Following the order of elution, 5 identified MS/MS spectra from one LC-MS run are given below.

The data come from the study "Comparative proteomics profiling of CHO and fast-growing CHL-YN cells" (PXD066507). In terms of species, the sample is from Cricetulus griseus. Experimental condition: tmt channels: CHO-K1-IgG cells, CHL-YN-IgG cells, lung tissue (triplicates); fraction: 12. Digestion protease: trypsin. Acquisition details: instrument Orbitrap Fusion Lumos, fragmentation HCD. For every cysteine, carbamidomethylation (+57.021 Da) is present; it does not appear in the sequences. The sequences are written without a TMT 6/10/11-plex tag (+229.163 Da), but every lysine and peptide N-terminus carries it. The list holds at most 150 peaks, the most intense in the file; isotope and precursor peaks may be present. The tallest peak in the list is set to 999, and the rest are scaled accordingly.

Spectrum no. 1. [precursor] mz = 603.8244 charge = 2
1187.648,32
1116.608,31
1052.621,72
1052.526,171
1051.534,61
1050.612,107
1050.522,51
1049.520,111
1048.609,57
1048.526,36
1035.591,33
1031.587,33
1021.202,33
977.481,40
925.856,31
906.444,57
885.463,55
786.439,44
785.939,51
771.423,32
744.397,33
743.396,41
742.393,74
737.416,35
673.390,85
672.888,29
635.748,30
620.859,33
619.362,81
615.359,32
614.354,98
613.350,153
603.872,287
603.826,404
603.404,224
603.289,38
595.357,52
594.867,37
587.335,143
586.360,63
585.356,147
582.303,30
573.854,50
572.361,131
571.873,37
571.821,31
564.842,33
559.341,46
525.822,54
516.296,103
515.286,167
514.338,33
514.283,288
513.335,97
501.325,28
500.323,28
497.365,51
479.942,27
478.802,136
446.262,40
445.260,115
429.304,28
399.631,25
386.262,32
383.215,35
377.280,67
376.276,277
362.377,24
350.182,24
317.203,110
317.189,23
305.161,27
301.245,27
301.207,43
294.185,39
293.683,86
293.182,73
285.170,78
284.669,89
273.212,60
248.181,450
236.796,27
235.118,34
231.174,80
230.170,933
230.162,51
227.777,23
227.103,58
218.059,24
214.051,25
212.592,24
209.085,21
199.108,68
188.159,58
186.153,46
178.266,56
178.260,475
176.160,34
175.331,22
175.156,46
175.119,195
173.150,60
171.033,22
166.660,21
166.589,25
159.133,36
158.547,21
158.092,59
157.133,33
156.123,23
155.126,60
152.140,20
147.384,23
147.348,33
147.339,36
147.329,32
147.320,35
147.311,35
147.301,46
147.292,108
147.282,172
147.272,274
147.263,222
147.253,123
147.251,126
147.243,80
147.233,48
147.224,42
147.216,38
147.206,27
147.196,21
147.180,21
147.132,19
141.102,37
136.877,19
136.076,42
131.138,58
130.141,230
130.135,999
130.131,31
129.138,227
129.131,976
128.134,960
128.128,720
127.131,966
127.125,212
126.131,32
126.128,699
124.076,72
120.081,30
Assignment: ASQAPSNFR (prob. 90%)
Share of listed intensity explained: 49%
Precursor neutral mass: 1205.634 Da
Ion assignments: 175.12: y(1) +R, 906.44: y(8), 301.21: b(1) +A, 516.30: b(3) +SQ, 587.34: b(4) +A, 771.42: b(6) +PS, 885.46: b(7) +N, 158.09: y(1)-NH3, 305.16: y(2)-NH3, 273.21: a(1), 559.34: a(4), 603.83: precursor²⁺, 120.08: immonium F, 230.17: whole tag, 126.13: reporter, 126.13: reporter, 127.13: reporter, 127.13: reporter, 128.13: reporter, 128.13: reporter, 129.13: reporter, 129.14: reporter, 130.13: reporter, 130.14: reporter, 130.14: reporter, 131.14: reporter, 231.17: whole tag+i

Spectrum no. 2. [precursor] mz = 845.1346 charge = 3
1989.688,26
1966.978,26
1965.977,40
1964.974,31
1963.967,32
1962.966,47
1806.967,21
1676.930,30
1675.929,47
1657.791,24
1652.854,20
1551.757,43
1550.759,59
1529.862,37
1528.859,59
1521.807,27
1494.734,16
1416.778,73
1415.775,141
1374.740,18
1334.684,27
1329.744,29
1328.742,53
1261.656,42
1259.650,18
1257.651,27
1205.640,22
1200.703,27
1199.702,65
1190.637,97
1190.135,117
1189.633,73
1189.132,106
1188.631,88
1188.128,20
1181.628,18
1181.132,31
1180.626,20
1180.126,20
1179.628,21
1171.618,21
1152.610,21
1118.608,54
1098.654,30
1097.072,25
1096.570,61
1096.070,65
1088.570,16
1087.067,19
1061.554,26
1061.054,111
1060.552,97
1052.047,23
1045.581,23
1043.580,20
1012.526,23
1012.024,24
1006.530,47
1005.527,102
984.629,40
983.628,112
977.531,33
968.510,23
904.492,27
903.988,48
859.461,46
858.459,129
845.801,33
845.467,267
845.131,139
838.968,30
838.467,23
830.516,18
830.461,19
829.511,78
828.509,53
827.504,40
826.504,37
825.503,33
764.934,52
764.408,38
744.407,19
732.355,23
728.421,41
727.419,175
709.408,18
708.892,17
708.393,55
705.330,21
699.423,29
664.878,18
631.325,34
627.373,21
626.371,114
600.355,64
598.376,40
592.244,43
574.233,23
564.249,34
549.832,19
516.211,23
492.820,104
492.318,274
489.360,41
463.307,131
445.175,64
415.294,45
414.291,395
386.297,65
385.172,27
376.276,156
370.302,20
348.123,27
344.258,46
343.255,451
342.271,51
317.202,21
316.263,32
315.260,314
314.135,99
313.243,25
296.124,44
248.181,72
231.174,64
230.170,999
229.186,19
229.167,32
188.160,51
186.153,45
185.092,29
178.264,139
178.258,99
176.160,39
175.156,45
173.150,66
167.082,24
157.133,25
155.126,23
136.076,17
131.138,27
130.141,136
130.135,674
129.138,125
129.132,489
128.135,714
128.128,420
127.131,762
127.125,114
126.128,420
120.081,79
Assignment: IAPSEMFLSETDKYSK (prob. 99%)
Share of listed intensity explained: 82%
Precursor neutral mass: 2532.382 Da
Ion assignments: 376.28: y(1) +K, 463.31: y(2) +S, 626.37: y(3) +Y, 983.63: y(4) +K, 492.32: y(4)²⁺, 1098.65: y(5) +D, 549.83: y(5)²⁺, 1199.70: y(6) +T, 600.36: y(6)²⁺, 1328.74: y(7) +E, 664.88: y(7)²⁺, 1415.78: y(8) +S, 708.39: y(8)²⁺, 1528.86: y(9) +L, 764.93: y(9)²⁺, 1675.93: y(10) +F, 838.47: y(10)²⁺, 1806.97: y(11) +M, 903.99: y(11)²⁺, 968.51: y(12)²⁺ +E, 1012.02: y(13)²⁺ +S, 1060.55: y(14)²⁺ +P, 1096.07: y(15)²⁺ +A, 343.26: b(1) +I, 414.29: b(2) +A, 598.38: b(4) +PS, 727.42: b(5) +E, 858.46: b(6) +M, 1005.53: b(7) +F, 1118.61: b(8) +L, 1205.64: b(9) +S, 1334.68: b(10) +E, 1550.76: b(12) +TD, 1052.05: y(14)-NH3²⁺, 1087.07: y(15)-H2O²⁺, 709.41: b(5)-H2O, 315.26: a(1), 386.30: a(2), 699.42: a(5), 830.46: a(6), 977.53: a(7), 845.13: precursor³⁺, 167.08: int PS-H2O, 185.09: int PS, 296.12: int PSE-H2O, 314.14: int PSE, 348.12: int SEM, 385.17: int APSE, 445.18: int PSEM, 592.24: int PSEMF, 705.33: int PSEMFL, 120.08: immonium F, 136.08: immonium Y, 230.17: whole tag, 126.13: reporter, 127.13: reporter, 127.13: reporter, 128.13: reporter, 128.14: reporter, 129.13: reporter, 129.14: reporter, 130.14: reporter, 130.14: reporter, 131.14: reporter, 231.17: whole tag+i, 316.26: a(1)+i, 344.26: b(1)+i, 415.29: b(2)+i, 492.82: y(4)²⁺+i, 627.37: y(3)+i, 708.89: y(8)²⁺+i, 728.42: b(5)+i, 838.97: y(10)²⁺+i, 845.47: precursor³⁺+i, 845.80: precursor³⁺+2i, 859.46: b(6)+i, 904.49: y(11)²⁺+i, 984.63: y(4)+i, 1006.53: b(7)+i, 1012.53: y(13)²⁺+i, 1061.05: y(14)²⁺+i, 1061.55: y(14)²⁺+2i, 1096.57: y(15)²⁺+i, 1097.07: y(15)²⁺+2i, 1200.70: y(6)+i, 1329.74: y(7)+i, 1416.78: y(8)+i, 1529.86: y(9)+i, 1551.76: b(12)+i, 1676.93: y(10)+i

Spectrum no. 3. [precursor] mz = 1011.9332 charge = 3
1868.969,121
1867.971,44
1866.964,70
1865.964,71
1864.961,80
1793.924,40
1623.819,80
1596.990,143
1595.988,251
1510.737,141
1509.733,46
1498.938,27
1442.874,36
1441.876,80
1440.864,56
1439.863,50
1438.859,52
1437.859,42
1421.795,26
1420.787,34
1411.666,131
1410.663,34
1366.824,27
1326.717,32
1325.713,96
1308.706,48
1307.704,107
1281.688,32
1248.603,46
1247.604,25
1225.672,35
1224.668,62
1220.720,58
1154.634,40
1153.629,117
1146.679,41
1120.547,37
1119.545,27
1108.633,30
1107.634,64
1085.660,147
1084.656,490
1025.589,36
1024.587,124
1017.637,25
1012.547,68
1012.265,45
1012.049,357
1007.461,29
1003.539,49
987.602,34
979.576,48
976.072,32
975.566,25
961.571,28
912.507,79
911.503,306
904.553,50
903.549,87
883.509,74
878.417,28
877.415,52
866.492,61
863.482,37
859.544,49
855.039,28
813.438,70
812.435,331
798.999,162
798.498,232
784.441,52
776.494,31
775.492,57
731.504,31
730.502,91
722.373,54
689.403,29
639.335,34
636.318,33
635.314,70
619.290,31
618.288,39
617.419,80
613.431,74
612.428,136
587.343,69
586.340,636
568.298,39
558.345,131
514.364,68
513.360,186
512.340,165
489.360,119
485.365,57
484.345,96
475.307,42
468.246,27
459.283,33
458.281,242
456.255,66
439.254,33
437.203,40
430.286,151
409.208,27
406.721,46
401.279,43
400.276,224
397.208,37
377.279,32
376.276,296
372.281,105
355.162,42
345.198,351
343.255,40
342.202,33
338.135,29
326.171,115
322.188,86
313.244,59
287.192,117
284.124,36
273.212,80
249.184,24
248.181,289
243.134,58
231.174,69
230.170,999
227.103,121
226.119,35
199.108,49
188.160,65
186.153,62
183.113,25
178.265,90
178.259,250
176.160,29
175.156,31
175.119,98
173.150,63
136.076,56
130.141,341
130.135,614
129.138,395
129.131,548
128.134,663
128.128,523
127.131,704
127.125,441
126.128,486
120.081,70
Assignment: DIQPEVLEATIPGKPGAELQLK (prob. 99%)
Share of listed intensity explained: 68%
Precursor neutral mass: 3032.778 Da
Ion assignments: 376.28: y(1) +K, 489.36: y(2) +L, 617.42: y(3) +Q, 730.50: y(4) +L, 859.54: y(5) +E, 987.60: y(7) +GA, 1084.66: y(8) +P, 1498.94: y(10) +GK, 1595.99: y(11) +P, 798.50: y(11)²⁺, 855.04: y(12)²⁺ +I, 345.20: b(1) +D, 458.28: b(2) +I, 586.34: b(3) +Q, 812.44: b(5) +PE, 911.50: b(6) +V, 1024.59: b(7) +L, 1153.63: b(8) +E, 1224.67: b(9) +A, 1325.71: b(10) +T, 975.57: b(14)²⁺, 1307.70: b(10)-H2O, 1420.79: b(11)-H2O, 430.29: a(2), 558.35: a(3), 784.44: a(5), 883.51: a(6), 199.11: int PE-CO, 226.12: int QP, 227.10: int PE, 243.13: int LE, 326.17: int PEV, 342.20: int EVL, 355.16: int QPE, 439.25: int PEVL, 468.25: int IQPE, 512.34: int PGK, 568.30: int PEVLE, 639.34: int PEVLEA, 230.17: whole tag, 126.13: reporter, 127.13: reporter, 127.13: reporter, 128.13: reporter, 128.13: reporter, 129.13: reporter, 129.14: reporter, 130.14: reporter, 130.14: reporter, 231.17: whole tag+i, 377.28: y(1)+i, 459.28: b(2)+i, 587.34: b(3)+i, 731.50: y(4)+i, 799.00: y(11)²⁺+i, 813.44: b(5)+i, 912.51: b(6)+i, 976.07: b(14)²⁺+i, 1025.59: b(7)+i, 1085.66: y(8)+i, 1154.63: b(8)+i, 1225.67: b(9)+i, 1308.71: b(10)-H2O+i, 1326.72: b(10)+i, 1421.80: b(11)-H2O+i, 1596.99: y(11)+i

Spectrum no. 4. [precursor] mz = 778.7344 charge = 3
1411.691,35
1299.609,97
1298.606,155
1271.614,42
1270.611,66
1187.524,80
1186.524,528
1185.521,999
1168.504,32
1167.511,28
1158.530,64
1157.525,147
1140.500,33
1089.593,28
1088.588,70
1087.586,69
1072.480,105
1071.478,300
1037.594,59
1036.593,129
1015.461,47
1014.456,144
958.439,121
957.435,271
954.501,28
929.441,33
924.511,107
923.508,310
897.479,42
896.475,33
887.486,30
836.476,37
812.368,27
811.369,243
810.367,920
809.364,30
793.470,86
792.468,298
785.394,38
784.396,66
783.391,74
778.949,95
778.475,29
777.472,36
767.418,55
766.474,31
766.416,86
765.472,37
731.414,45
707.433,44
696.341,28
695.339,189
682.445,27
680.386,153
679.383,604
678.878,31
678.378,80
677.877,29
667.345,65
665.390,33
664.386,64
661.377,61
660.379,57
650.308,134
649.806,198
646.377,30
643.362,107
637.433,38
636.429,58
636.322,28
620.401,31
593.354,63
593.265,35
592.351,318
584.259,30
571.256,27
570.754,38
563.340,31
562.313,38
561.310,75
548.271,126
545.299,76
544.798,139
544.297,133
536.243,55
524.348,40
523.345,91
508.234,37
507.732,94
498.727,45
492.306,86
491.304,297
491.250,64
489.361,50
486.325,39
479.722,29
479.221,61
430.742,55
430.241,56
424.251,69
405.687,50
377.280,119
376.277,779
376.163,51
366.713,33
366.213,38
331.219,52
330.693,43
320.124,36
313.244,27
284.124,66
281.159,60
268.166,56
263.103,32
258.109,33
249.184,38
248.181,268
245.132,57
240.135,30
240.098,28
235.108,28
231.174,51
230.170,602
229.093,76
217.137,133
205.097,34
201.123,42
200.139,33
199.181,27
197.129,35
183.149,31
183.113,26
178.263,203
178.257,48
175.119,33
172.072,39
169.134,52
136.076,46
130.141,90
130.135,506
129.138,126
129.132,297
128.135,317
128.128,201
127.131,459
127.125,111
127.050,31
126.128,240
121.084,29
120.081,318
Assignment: TCGFDFGGNIIMLSTDK (prob. 99%)
Share of listed intensity explained: 73%
Precursor neutral mass: 2333.181 Da
Ion assignments: 376.28: y(1) +K, 491.30: y(2) +D, 592.35: y(3) +T, 679.38: y(4) +S, 792.47: y(5) +L, 923.51: y(6) +M, 1036.59: y(7) +I, 331.22: b(1) +T, 491.25: b(2) +C, 548.27: b(3) +G, 695.34: b(4) +F, 810.37: b(5) +D, 957.44: b(6) +F, 1014.46: b(7) +G, 1071.48: b(8) +G, 1185.52: b(9) +N, 1298.61: b(10) +I, 1411.69: b(11) +I, 661.38: y(4)-H2O, 1167.51: b(9)-H2O, 1168.50: b(9)-NH3, 667.35: a(4), 929.44: a(6), 1157.53: a(9), 1270.61: a(10), 172.07: int GN, 183.11: int LS-H2O, 201.12: int LS, 205.10: int GF, 217.14: int IM-CO, 229.09: int GGN, 235.11: int FD-CO, 245.13: int IM, 263.10: int FD, 320.12: int GFD, 376.16: int FGGN, 120.08: immonium F, 230.17: whole tag, 126.13: reporter, 127.13: reporter, 127.13: reporter, 128.13: reporter, 128.14: reporter, 129.13: reporter, 129.14: reporter, 130.14: reporter, 130.14: reporter, 121.08: immonium F+i, 231.17: whole tag+i, 377.28: y(1)+i, 492.31: y(2)+i, 593.35: y(3)+i, 680.39: y(4)+i, 696.34: b(4)+i, 793.47: y(5)+i, 811.37: b(5)+i, 812.37: b(5)+2i, 924.51: y(6)+i, 958.44: b(6)+i, 1015.46: b(7)+i, 1037.59: y(7)+i, 1072.48: b(8)+i, 1158.53: a(9)+i, 1186.52: b(9)+i, 1187.52: b(9)+2i, 1271.61: a(10)+i, 1299.61: b(10)+i

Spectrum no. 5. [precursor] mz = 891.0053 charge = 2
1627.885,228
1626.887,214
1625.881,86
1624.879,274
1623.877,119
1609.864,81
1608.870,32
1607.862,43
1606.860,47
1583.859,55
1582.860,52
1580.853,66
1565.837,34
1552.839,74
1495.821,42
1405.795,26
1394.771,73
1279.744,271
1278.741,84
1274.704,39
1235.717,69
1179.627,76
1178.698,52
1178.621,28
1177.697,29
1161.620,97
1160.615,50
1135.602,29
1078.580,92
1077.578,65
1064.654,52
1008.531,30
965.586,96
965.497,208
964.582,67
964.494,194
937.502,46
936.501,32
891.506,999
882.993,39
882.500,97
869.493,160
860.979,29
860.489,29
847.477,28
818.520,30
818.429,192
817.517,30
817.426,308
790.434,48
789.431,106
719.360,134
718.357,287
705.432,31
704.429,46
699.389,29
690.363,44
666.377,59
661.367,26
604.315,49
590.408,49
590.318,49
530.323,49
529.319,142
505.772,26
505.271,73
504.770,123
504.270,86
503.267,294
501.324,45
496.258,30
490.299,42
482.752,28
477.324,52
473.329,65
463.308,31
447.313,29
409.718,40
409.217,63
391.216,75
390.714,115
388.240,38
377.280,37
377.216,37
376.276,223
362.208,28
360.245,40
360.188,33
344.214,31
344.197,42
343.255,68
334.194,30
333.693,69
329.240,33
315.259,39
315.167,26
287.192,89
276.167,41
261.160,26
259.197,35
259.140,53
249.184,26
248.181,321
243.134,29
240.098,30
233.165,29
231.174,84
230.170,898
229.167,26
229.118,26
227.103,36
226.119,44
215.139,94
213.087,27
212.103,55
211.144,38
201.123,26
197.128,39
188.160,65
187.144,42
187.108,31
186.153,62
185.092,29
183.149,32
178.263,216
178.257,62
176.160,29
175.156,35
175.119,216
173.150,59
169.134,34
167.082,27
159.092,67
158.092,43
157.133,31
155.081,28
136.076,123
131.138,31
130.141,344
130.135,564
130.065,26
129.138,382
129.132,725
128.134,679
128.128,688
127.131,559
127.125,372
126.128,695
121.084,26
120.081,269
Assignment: GTDTNVFITILTTR (prob. 99%)
Share of listed intensity explained: 56%
Precursor neutral mass: 1779.996 Da
Ion assignments: 175.12: y(1) +R, 276.17: y(2) +T, 377.22: y(3) +T, 490.30: y(4) +L, 704.43: y(6) +TI, 817.52: y(7) +I, 964.58: y(8) +F, 1177.70: y(10) +NV, 1278.74: y(11) +T, 287.19: b(1) +G, 388.24: b(2) +T, 503.27: b(3) +D, 604.32: b(4) +T, 718.36: b(5) +N, 817.43: b(6) +V, 964.49: b(7) +F, 1077.58: b(8) +I, 1178.62: b(9) +T, 158.09: y(1)-NH3, 259.14: y(2)-NH3, 360.19: y(3)-NH3, 1160.62: b(9)-H2O, 259.20: a(1), 360.25: a(2), 690.36: a(5), 789.43: a(6), 936.50: a(7), 315.17: int TNV, 344.20: int FIT-H2O, 362.21: int FIT, 120.08: immonium F, 230.17: whole tag, 126.13: reporter, 127.13: reporter, 127.13: reporter, 128.13: reporter, 128.13: reporter, 129.13: reporter, 129.14: reporter, 130.14: reporter, 130.14: reporter, 131.14: reporter, 121.08: immonium F+i, 231.17: whole tag+i, 504.27: b(3)+i, 705.43: y(6)+i, 719.36: b(5)+i, 790.43: a(6)+i, 818.43: b(6)+i, 818.52: y(7)+i, 965.50: b(7)+i